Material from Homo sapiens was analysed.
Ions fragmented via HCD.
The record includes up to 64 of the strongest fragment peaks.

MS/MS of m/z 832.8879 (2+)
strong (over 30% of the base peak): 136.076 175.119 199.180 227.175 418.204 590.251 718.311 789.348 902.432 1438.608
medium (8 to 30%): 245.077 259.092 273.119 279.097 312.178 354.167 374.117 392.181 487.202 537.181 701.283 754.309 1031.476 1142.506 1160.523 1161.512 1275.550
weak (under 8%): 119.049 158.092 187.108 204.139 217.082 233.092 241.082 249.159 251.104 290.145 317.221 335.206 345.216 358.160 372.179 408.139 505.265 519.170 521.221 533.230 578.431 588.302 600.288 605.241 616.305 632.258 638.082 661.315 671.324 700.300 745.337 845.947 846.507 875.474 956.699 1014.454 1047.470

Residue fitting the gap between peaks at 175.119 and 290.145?
Measured gap 115.026 versus residue mass 115.027: a match to aspartate (D).

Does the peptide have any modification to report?
No, there is none to report.

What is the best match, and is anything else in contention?
ILYDEELAQGDGADR (confidence 99%)

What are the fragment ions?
{"175.119": "y1+", "290.145": "y2+", "418.204": "y4+", "533.230": "y5+", "590.251": "y6+", "718.311": "y7+", "789.348": "y8+", "902.432": "y9+", "1031.476": "y10+", "1160.523": "y11+", "1275.550": "y12+", "1438.608": "y13+", "227.175": "b2+", "505.265": "b4+", "158.092": "y1-NH3+", "273.119": "y2-NH3+", "700.300": "y7-H2O+", "701.283": "y7-NH3+", "1014.454": "y10-NH3+", "1142.506": "y11-H2O+", "745.337": "b6-H2O+", "199.180": "a2+", "217.082": "int(DE-CO)", "241.082": "int(EE-H2O)", "245.077": "int(DE)", "251.104": "int(YD-CO)", "259.092": "int(EE)", "279.097": "int(YD)", "354.167": "int(EEL-H2O)", "372.179": "int(EEL)", "374.117": "int(DEE)", "392.181": "int(LYD)", "408.139": "int(YDE)", "487.202": "int(DEEL)", "521.221": "int(LYDE)", "537.181": "int(YDEE)", "136.076": "imm. Y"}

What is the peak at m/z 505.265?
m/z 505.265, ion b4+, the first 4 residues (ILYD), charge 1+.

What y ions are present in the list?
y1, y2, y4, y5, y6, y7, y8, y9, y10, y11, y12 and y13.

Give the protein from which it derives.
Polyglutamylase complex subunit TTLL1 (TTLL1, O95922), residues 380 to 394.

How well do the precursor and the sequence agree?
The calculated m/z is 832.8917, so the error is -4.6 ppm.